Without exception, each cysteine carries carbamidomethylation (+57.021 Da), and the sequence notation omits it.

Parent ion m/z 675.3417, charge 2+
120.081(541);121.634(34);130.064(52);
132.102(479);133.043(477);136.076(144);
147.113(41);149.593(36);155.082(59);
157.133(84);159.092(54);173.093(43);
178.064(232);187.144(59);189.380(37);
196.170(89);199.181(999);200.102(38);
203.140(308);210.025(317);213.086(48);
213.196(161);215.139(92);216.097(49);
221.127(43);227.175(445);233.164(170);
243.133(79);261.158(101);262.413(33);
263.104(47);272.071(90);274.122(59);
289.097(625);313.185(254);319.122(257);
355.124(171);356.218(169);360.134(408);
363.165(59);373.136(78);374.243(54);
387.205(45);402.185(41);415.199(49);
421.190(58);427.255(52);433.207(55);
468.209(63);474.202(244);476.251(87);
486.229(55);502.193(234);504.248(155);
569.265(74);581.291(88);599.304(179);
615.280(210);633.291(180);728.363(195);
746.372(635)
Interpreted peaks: 132.102 = y1 +L; 203.140 = y2 +A; 227.175 = b2 +LL; 356.218 = b3 +E; 427.255 = b4 +A; 599.304 = b6 +GD; 746.372 = b7 +F; 313.185 = y3-18; 474.202 = y4-17; 581.291 = b6-18; 728.363 = b7-18; 199.181 = a2; 200.102 = int. QA; 215.139 = int. LE-28; 233.164 = int. FI-28; 243.133 = int. LE; 261.158 = int. FI; 263.104 = int. DF; 274.122 = int. IC; 289.097 = int. CQ; 360.134 = int. CQA; 373.136 = int. EAGD; 421.190 = int. FIC; 433.207 = int. GDFI; 120.081 = Imm-F; 133.043 = Imm-C(cam)
Candidate peptides: {"LLEAGDFICQAL": "99%"}
Formula: C60H96N14O19S
Precursor error: -0.6 ppm
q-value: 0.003
Peptide ends: one end was not made by the enzyme

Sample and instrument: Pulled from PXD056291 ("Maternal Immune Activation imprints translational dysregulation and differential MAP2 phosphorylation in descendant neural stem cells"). The material is from Mus musculus. Neural stem cells were derived from mouse fetuses of dams treated with Poly I:C (maternal immune stimulation) or saline. Cells were compared as undifferentiated NSCs and after 7 days of differentiation by proteomics and phosphoproteomics, to find protein and phosphorylation changes, notably in MAP proteins. Recorded for this sample: material: neural stem cell line from fetal forebrain. The protein sample was treated with trypsin for digestion. Instrument used: Q Exactive.